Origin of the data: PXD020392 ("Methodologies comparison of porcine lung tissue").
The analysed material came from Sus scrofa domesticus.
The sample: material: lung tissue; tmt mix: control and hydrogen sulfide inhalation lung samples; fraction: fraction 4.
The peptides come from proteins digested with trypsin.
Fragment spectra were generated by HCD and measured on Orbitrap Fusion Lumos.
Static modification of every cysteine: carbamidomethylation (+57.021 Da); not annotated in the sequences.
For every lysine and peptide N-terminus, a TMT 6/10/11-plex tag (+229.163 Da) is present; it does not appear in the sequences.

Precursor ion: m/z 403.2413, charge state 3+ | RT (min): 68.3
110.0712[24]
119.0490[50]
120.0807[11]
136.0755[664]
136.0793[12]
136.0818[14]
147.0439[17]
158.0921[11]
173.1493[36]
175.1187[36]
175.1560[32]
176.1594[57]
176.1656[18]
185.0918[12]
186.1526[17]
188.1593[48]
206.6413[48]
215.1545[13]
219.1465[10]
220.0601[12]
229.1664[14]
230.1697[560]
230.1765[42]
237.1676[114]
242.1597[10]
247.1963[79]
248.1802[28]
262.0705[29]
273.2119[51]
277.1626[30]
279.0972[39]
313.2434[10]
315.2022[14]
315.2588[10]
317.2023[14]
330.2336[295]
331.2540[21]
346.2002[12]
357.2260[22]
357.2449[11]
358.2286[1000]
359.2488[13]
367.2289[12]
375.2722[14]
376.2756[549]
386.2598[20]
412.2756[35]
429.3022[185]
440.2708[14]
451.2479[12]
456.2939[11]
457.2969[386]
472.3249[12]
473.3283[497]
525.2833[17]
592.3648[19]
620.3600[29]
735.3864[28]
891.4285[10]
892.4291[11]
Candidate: AGVYDPK
How sure: about even
Lower-ranked matches: AGVYPDK - less likely
These differ by one swap of neighbours.
Neutral mass: 1206.702 Da
Assigned peaks under the best match: 136.08 immonium Y, 230.17 tag ion, 237.17 y2 2+, 273.21 a1, 279.10 int YD, 330.23 a2, 358.23 b2, 359.25 y1-NH3, 376.28 y1, 429.30 a3, 457.30 b3, 473.33 y2, 592.36 a4, 620.36 b4, 735.39 b5